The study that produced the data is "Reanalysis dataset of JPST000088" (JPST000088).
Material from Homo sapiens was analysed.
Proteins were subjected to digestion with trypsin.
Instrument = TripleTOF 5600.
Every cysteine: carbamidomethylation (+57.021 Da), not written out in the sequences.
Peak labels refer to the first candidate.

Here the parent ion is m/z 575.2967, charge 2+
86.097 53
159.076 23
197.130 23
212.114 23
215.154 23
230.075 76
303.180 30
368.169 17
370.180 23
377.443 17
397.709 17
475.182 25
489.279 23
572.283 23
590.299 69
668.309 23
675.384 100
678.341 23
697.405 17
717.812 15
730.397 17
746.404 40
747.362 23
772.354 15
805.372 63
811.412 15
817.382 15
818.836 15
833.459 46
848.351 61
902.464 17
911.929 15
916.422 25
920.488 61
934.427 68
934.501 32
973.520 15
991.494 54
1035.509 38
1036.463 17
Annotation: y3 (303.180) | y5 (489.279) | y7 (675.384) | y8 (746.404) | y9 (833.459) | y10 (920.488) | b2 (159.076) | y10-H2O (902.464) | y11-H2O (973.520)
Peptide matches:
1. SAASSAVSSVGAR | confident, 99%
PTMs: none | Precursor error: +0.2 ppm | Share of listed intensity explained: 27% | Cleavages seen: 7 of 12 | From protein: Polycystin-2 (PKD2, Q13563) | Protein positions: 125-137 | Residues the ladder does not order: S1-A2, V7-S8, S9-V10, G11-R13